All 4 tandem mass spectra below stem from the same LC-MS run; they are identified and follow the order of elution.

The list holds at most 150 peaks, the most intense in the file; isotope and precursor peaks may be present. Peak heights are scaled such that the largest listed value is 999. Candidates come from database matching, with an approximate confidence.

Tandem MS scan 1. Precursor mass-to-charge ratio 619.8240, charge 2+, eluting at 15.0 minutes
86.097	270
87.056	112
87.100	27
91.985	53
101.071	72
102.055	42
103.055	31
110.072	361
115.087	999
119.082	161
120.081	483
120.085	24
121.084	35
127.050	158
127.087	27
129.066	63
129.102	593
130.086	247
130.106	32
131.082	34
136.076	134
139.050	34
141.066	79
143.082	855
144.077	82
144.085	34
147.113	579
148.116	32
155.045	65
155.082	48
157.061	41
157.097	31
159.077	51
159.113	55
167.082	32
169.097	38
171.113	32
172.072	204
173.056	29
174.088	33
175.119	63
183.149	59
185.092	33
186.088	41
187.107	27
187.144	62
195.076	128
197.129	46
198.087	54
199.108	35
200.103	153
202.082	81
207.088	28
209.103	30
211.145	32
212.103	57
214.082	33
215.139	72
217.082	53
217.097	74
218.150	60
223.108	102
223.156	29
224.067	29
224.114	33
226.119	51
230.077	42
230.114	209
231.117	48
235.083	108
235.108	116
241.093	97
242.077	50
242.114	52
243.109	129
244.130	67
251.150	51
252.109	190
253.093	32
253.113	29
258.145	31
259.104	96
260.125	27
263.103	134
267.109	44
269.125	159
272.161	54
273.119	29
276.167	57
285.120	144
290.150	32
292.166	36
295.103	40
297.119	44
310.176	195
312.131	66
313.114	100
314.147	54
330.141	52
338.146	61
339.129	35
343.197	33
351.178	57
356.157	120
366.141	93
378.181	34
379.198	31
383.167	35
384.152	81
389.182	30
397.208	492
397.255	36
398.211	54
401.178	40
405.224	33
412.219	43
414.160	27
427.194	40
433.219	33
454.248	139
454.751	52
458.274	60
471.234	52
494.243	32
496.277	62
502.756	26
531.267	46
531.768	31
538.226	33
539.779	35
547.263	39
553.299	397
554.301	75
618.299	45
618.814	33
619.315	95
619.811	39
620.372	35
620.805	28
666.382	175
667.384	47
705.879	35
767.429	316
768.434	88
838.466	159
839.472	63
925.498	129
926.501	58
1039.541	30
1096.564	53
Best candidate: AAGNSATLGVSYK
ID confidence: 0.99
Also possible: none in contention
Theoretical neutral mass: 1237.6303 Da | Intensity explained: 61% | Neutral mass: 1237.633 Da
Peak identities: 147.113 y1, 310.176 y2, 397.208 y3, 496.277 y4, 553.299 y5, 666.382 y6, 767.429 y7, 838.466 y8, 925.498 y9, 1039.541 y10, 1096.564 y11, 143.082 b2, 200.103 b3, 314.147 b4, 401.178 b5, 129.102 y1-H2O, 130.086 y1-NH3, 292.166 y2-H2O, 379.198 y3-H2O, 454.248 y9-H2O++, 539.779 y11-H2O++, 297.119 b4-NH3, 383.167 b5-H2O, 384.152 b5-NH3, 115.087 a2, 101.071 int AG-CO, 129.066 int AG, 131.082 int SA-CO, 141.066 int SA-H2O, 144.077 int GN-CO, 157.097 int GV, 159.077 int SA, 159.113 int VS-CO, 169.097 int VS-H2O, 171.113 int LG, 172.072 int GN, 174.088 int NS-CO, 187.107 int VS, 187.144 int TL-CO, 197.129 int TL-H2O, 202.082 int NS, 215.139 int TL, 226.119 int GVS-H2O, 241.093 int GNS-H2O, 242.114 int SAT-H2O, 243.109 int AGN, 244.130 int GVS, 259.104 int GNS, 260.125 int SAT, 272.161 int TLG, 273.119 int NSA, 330.141 int AGNS, 343.197 int ATLG, 86.097 imm L/I, 87.056 imm N, 136.076 imm Y, 87.100 imm L/I 13C, 130.106 y1-H2O 13C, 144.085 b2 13C, 148.116 y1 13C, 398.211 y3 13C, 454.751 y9-H2O++ 13C, 554.301 y5 13C, 667.384 y6 13C, 768.434 y7 13C, 839.472 y8 13C, 926.501 y9 13C

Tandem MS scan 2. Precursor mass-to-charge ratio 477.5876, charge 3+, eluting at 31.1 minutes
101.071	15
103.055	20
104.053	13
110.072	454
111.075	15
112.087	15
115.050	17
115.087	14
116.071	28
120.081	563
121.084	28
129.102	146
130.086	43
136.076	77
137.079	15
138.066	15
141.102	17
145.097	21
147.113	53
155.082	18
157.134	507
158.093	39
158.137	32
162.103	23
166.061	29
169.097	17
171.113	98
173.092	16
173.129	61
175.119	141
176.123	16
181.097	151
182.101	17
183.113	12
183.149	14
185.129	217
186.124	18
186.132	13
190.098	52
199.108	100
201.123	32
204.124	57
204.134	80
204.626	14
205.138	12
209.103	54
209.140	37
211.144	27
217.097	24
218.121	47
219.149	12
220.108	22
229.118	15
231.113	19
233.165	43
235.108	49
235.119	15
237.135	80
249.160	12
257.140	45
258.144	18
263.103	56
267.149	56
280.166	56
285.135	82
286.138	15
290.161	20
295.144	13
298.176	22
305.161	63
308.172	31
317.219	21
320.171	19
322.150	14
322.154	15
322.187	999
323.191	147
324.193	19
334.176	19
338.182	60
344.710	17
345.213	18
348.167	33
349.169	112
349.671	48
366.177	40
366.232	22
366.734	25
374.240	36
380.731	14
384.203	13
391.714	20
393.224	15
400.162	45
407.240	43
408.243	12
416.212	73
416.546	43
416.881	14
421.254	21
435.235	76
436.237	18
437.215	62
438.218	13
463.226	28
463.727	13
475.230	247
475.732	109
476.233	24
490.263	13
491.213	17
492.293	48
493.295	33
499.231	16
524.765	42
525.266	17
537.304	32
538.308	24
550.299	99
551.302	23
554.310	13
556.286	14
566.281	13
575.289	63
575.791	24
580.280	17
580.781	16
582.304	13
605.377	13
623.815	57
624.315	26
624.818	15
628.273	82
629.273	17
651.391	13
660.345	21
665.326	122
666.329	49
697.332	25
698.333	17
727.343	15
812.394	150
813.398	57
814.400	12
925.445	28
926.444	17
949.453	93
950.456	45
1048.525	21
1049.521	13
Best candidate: LAPTVHFDIDFR
ID confidence: 0.99
Also possible: none in contention
Theoretical neutral mass: 1429.7354 Da | Intensity explained: 73% | Neutral mass: 1429.741 Da
Peak identities: 175.119 y1, 322.187 y2, 437.215 y3, 550.299 y4, 665.326 y5, 812.394 y6, 949.453 y7, 475.230 y7++, 1048.525 y8, 524.765 y8++, 575.289 y9++, 623.815 y10++, 416.212 y10+++, 185.129 b2, 158.093 y1-NH3, 305.161 y2-NH3, 566.281 y9-H2O++, 157.134 a2, 141.102 int AP-CO, 169.097 int AP, 171.113 int PT-CO, 173.129 int TV-CO, 181.097 int PT-H2O, 183.113 int TV-H2O, 199.108 int PT, 201.123 int TV, 209.140 int VH-CO, 229.118 int DI, 235.108 int FD-CO, 237.135 int VH, 257.140 int HF-CO, 263.103 int FD, 280.166 int PTV-H2O, 285.135 int HF, 298.176 int PTV, 320.171 int TVH-H2O, 338.182 int TVH, 384.203 int VHF, 400.162 int HFD, 435.235 int PTVH, 491.213 int FDID, 499.231 int VHFD, 582.304 int PTVHF, 697.332 int PTVHFD, 110.072 imm H, 112.087 imm R-NH3, 120.081 imm F, 111.075 imm H 13C, 121.084 imm F 13C, 158.137 a2 13C, 176.123 y1 13C, 182.101 int PT-H2O 13C, 186.132 b2 13C, 258.144 int HF-CO 13C, 286.138 int HF 13C, 323.191 y2 13C, 324.193 y2 13C2, 416.546 y10+++ 13C, 416.881 y10+++ 13C2, 436.237 int PTVH 13C, 438.218 y3 13C, 475.732 y7++ 13C, 476.233 y7++ 13C2, 525.266 y8++ 13C, 551.302 y4 13C, 575.791 y9++ 13C, 624.315 y10++ 13C, 624.818 y10++ 13C2, 666.329 y5 13C, 698.333 int PTVHFD 13C, 813.398 y6 13C, 814.400 y6 13C2, 950.456 y7 13C, 1049.521 y8 13C
Apparently also in the isolation window: HAVIALTAIYGIGK (3+, m/z 476.29): 147.113 y1, 204.134 y2, 209.103 b2, 308.172 b3, 317.219 y3, 374.240 y4, 421.254 b4, 492.293 b5, 537.304 y5, 605.377 b6

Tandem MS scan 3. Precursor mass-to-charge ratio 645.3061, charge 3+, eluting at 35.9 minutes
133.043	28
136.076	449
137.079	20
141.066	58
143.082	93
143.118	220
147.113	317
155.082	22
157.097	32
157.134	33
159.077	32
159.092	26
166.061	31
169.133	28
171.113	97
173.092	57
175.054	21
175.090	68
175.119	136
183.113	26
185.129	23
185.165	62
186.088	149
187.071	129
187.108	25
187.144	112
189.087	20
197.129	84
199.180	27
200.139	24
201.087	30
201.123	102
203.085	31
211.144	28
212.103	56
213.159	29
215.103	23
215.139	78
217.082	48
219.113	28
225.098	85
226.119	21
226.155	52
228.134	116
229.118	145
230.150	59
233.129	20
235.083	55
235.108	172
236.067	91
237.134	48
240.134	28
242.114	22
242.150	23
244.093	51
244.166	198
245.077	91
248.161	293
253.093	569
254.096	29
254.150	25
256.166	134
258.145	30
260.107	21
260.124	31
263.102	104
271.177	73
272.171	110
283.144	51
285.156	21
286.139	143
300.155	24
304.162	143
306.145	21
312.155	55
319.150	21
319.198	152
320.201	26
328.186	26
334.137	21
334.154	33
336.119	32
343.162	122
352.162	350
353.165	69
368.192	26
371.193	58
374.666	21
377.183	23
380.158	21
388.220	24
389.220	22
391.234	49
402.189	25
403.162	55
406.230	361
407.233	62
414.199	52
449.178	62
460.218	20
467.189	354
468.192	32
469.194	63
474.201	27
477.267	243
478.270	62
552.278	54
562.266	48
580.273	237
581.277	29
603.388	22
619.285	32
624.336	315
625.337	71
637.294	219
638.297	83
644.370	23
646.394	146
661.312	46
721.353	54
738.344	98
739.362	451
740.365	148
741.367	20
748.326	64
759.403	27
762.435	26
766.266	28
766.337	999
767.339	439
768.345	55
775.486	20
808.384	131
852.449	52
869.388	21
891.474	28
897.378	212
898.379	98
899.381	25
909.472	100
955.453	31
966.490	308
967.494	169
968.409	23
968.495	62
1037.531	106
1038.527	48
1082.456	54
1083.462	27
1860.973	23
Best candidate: DHVDLGEMAGGLDFASATK
ID confidence: 0.99
Also possible: none in contention
Theoretical neutral mass: 1932.8887 Da | Intensity explained: 74% | Neutral mass: 1932.896 Da
Peak identities: 147.113 y1, 248.161 y2, 319.198 y3, 406.230 y4, 477.267 y5, 624.336 y6, 739.362 y7, 852.449 y8, 909.472 y9, 966.490 y10, 1037.531 y11, 253.093 b2, 352.162 b3, 467.189 b4, 580.273 b5, 637.294 b6, 319.150 b6++, 766.337 b7, 897.378 b8, 968.409 b9, 1082.456 b11, 230.150 y2-H2O, 388.220 y4-H2O, 304.162 y6-NH3++, 721.353 y7-H2O, 235.083 b2-H2O, 334.154 b3-H2O, 449.178 b4-H2O, 562.266 b5-H2O, 619.285 b6-H2O, 748.326 b7-H2O, 374.666 b7-H2O++, 225.098 a2, 552.278 a5, 738.344 a7, 869.388 a8, 141.066 int AS-H2O, 143.118 int LG-CO, 155.082 int AT-H2O, 159.077 int AS, 171.113 int LG, 173.092 int AT, 175.090 int MA-CO, 186.088 int AGG, 187.071 int GE, 187.108 int VD-CO, 201.123 int DL-CO, 203.085 int MA, 215.103 int VD, 219.113 int FA, 228.134 int GGL, 229.118 int DL, 235.108 int DF-CO, 237.134 int HV, 242.114 int SAT-H2O, 260.107 int MAG, 260.124 int SAT, 263.102 int DF, 286.139 int DLG, 300.155 int LGE, 306.145 int FAS, 328.186 int VDL, 343.162 int GGLD, 377.183 int FASA, 254.096 b2 13C, 320.201 y3 13C, 353.165 b3 13C, 407.233 y4 13C, 468.192 b4 13C, 478.270 y5 13C, 581.277 b5 13C, 625.337 y6 13C, 638.297 b6 13C, 740.365 y7 13C, 741.367 y7 13C2, 767.339 b7 13C, 768.345 b7 13C2, 898.379 b8 13C, 899.381 b8 13C2, 967.494 y10 13C, 968.495 y10 13C2, 1038.527 y11 13C, 1083.462 b11 13C

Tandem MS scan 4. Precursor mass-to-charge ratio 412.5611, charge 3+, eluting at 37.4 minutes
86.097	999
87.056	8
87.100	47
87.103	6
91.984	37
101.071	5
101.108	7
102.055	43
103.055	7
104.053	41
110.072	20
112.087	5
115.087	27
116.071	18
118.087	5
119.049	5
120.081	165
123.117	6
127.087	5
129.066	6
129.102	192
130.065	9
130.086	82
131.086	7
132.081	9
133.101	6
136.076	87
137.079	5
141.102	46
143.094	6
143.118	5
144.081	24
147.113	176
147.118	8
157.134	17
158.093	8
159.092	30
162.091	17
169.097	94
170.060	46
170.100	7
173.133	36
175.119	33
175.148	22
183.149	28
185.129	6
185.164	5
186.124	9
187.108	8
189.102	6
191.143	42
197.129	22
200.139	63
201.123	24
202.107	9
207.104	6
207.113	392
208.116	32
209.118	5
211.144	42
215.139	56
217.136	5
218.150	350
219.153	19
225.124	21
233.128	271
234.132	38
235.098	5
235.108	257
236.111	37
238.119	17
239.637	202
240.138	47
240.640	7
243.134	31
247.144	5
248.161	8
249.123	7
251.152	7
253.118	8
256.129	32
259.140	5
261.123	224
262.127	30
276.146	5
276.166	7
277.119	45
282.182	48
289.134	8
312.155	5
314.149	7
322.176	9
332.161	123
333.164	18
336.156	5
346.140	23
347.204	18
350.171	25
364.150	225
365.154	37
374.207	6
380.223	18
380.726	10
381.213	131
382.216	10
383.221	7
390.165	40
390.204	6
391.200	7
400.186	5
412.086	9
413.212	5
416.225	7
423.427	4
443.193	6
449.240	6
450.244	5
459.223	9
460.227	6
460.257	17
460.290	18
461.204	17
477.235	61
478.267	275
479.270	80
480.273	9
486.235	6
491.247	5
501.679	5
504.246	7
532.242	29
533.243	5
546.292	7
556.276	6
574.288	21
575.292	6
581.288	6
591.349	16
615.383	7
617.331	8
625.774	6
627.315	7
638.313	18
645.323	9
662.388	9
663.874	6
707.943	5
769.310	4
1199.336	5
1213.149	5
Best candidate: SFELPALPYAK
ID confidence: 0.99
Also possible: none in contention
Theoretical neutral mass: 1234.6598 Da | Intensity explained: 84% | Neutral mass: 1234.661 Da
Peak identities: 147.113 y1, 218.150 y2, 381.213 y3, 478.267 y4, 239.637 y4++, 591.349 y5, 662.388 y6, 380.223 y7++, 235.108 b2, 364.150 b3, 477.235 b4, 574.288 b5, 645.323 b6, 129.102 y1-H2O, 130.086 y1-NH3, 200.139 y2-H2O, 201.123 y2-NH3, 460.257 y4-H2O, 346.140 b3-H2O, 459.223 b4-H2O, 556.276 b5-H2O, 627.315 b6-H2O, 207.113 a2, 336.156 a3, 449.240 a4, 546.292 a5, 617.331 a6, 141.102 int PA-CO, 157.134 int AL-CO, 169.097 int PA, 183.149 int LP-CO, 185.129 int AL, 211.144 int LP, 215.139 int EL-CO, 225.124 int EL-H2O, 233.128 int PY-CO, 243.134 int EL, 249.123 int FE-CO, 261.123 int PY, 277.119 int FE, 282.182 int LPA, 332.161 int PYA, 374.207 int LPY, 390.204 int FEL, 86.097 imm L/I, 101.108 imm K, 102.055 imm E, 120.081 imm F, 136.076 imm Y, 87.100 imm L/I 13C, 137.079 imm Y 13C, 170.100 int PA 13C, 208.116 a2 13C, 209.118 a2 13C2, 219.153 y2 13C, 234.132 int PY-CO 13C, 236.111 b2 13C, 240.138 y4++ 13C, 240.640 y4++ 13C2, 262.127 int PY 13C, 333.164 int PYA 13C, 365.154 b3 13C, 380.726 y7++ 13C, 382.216 y3 13C, 479.270 y4 13C, 480.273 y4 13C2, 575.292 b5 13C

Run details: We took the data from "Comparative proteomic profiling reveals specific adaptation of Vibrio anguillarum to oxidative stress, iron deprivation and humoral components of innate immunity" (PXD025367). The sample was obtained from Vibrio anguillarum. Peptides were produced with trypsin as the protease. Setup: Q Exactive, HCD.